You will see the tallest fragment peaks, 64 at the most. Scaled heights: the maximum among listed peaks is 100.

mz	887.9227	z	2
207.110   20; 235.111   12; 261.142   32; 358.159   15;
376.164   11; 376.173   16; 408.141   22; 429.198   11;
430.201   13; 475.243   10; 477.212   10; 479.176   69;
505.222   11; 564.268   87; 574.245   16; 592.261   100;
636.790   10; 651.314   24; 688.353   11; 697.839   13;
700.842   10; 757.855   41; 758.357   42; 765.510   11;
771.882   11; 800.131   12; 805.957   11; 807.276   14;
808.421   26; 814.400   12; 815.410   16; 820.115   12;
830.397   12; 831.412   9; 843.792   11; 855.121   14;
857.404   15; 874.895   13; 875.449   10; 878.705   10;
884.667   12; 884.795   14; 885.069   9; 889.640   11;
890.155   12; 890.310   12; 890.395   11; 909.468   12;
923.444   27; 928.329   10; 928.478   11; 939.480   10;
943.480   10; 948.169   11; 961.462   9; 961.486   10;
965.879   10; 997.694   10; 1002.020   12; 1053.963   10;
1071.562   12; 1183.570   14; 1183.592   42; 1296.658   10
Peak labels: 261.142 = y2 | 376.173 = y3 | 475.243 = y4 | 1183.592 = y10 | 1296.658 = y11 | 235.111 = b2 | 479.176 = b4 | 592.261 = b5 | 757.855 = b13++ | 814.400 = b14++ | 358.159 = y3-H2O | 939.480 = y8-H2O | 697.839 = y12-NH3++ | 574.245 = b5-H2O | 207.110 = a2 | 564.268 = a5 | 408.141 = int YED | 758.357 = b13++ iso1
Candidate sequences: {"AYEDLPEKPQEVDLE": "almost certain, 99%"}
Modified residues: none; Molecular formula: C78H119N17O30; Calculated monoisotopic mass: 1773.8309 Da; Precursor error: -0.0 ppm; Intensity explained: 50%; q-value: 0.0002; Protein: Acyl-coenzyme A amino acid N-acyltransferase 2 (Acnat2, Q8BGG9); Protein positions: 195-209; Residues whose order the peaks leave open: A1-Y2, E3-D4, P6-E11

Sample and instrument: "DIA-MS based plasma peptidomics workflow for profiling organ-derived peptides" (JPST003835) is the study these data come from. Taxonomy: Mus musculus. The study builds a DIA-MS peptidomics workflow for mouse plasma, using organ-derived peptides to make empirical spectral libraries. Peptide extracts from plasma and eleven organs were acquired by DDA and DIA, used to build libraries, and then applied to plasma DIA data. Experimental condition: material: kidney; extract: endogenous peptide extract. The peptides went into the measurement without being digested by a protease. Instrument used: timsTOF HT.